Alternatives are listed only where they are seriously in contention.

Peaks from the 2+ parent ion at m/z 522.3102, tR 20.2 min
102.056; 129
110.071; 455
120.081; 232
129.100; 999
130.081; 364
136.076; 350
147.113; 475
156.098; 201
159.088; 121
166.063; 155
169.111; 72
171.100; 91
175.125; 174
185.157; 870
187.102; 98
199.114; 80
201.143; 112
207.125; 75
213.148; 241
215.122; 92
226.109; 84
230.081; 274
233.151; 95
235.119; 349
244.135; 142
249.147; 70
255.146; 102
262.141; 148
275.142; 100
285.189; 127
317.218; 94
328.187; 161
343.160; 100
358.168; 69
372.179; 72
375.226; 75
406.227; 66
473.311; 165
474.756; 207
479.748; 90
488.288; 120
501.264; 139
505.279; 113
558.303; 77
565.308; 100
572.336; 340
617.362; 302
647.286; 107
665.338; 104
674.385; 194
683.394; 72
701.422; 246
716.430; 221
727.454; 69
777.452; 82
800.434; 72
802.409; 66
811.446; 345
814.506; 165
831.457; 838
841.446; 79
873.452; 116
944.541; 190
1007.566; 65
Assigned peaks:
* 147.113 = y1+ +K
* 617.362 = y6+
* 716.430 = y7+ +V
* 831.457 = y8+ +D
* 944.541 = y9+ +L
* 328.187 = b3+ +VLD
Possible identities:
#1 VLDVSQAAIK, 0.99
Modifications: none
Formula: C46H82N12O15
Monoisotopic mass: 1042.6023 Da
Mass error: +3.4 ppm
Share of listed intensity explained: 18%
Observed mass: 1042.606 Da

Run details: The protein sample was treated with trypsin for digestion.